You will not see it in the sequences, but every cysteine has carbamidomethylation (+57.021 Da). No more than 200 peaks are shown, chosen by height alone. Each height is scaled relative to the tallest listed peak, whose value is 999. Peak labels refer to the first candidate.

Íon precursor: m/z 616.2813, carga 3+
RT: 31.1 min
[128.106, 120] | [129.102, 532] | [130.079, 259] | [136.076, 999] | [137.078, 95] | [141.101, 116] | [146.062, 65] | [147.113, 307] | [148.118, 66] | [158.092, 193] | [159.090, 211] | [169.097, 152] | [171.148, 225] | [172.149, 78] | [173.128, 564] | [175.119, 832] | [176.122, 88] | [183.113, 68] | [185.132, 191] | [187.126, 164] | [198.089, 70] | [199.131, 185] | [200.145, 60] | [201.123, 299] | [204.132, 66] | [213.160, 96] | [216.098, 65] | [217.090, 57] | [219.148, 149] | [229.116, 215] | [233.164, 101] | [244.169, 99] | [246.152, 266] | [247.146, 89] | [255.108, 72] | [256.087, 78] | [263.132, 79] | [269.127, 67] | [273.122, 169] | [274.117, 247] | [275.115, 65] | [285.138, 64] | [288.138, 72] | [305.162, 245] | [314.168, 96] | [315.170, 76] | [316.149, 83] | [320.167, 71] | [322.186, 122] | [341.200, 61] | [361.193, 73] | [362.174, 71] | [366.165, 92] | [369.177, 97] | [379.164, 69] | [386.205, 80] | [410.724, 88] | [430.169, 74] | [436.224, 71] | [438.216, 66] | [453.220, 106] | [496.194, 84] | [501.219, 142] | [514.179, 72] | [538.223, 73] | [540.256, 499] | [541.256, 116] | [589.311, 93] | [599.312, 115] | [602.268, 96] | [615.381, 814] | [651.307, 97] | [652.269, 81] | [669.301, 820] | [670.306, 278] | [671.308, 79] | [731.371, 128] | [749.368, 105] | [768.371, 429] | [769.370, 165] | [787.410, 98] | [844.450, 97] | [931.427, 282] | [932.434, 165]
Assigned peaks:
| m/z | ion |
|---|---|
| 175.119 | y1 +R |
| 322.186 | y2 +F |
| 453.220 | y3 +M |
| 540.256 | y4 +S |
| 669.301 | y5 +E |
| 768.371 | y6 +V |
| 931.427 | y7 +Y |
| 201.123 | b2 +VT |
| 501.219 | b5 +GNE |
| 158.092 | y1-NH3 |
| 305.162 | y2-NH3 |
| 652.269 | y5-NH3 |
| 183.113 | b2-H2O |
| 173.128 | a2 |
| 198.089 | int(SQ-H2O) |
| 216.098 | int(SQ) |
| 229.116 | int(VE) |
| 316.149 | int(VES) |
| 136.076 | imm(Y) |
| 137.078 | imm(Y) 13C |
| 176.122 | y1 13C |
| 541.256 | y4 13C |
| 670.306 | y5 13C |
| 671.308 | y5 13C2 |
| 769.370 | y6 13C |
| 932.434 | y7 13C |
Rank 1: VTGNEEASQYVESMFR
Confidence: 0.99
PTMs: none | Elemental formula: C78H119N21O29S | Bonds covered: 9 of 15 | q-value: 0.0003 | From protein: Guanylyl cyclase-activating protein 2 (Guca1b, Q8VBV8) | Residues: 48-63 | Taxon: Mus musculus | Order not shown by the fragments: V1-T2, G3-E5, E6-Q9

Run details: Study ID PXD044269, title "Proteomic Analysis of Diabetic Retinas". The analysed material came from Mus musculus. Digestion: trypsin. The mass spectrometer was LTQ Orbitrap Velos.